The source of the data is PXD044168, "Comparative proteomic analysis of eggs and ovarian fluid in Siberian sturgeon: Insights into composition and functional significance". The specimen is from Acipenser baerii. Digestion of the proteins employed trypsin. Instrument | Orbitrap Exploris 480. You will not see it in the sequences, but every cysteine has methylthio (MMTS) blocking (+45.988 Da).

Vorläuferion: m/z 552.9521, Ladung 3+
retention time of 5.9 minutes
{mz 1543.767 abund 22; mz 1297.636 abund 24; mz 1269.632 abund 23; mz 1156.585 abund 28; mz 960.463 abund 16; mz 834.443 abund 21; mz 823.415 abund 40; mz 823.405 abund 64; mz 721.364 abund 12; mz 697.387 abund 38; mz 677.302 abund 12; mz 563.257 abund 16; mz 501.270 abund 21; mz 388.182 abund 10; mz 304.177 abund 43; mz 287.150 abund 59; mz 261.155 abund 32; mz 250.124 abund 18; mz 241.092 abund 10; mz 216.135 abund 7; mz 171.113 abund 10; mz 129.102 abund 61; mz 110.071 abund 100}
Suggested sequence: LGSKDPVHPNDHVNK
Confidence: 99%
Theoretical neutral mass: 1655.8380 Da | Mass error: -2.1 ppm | Bonds covered: 7 of 14 | Measured neutral mass: 1655.834 Da
Explained peaks: 110.071 (imm H), 823.405 (y7), 129.102 (y1-H2O), 697.387 (b7), 261.155 (y2), 1156.585 (y10), 1297.636 (b12), 1269.632 (a12), 1543.767 (y14), 834.443 (b8), 501.270 (b5), 563.257 (int PNDHV), 960.463 (y8), 677.302 (int PNDHVN), 171.113 (b2), 388.182 (int GSKD), 216.135 (int SK)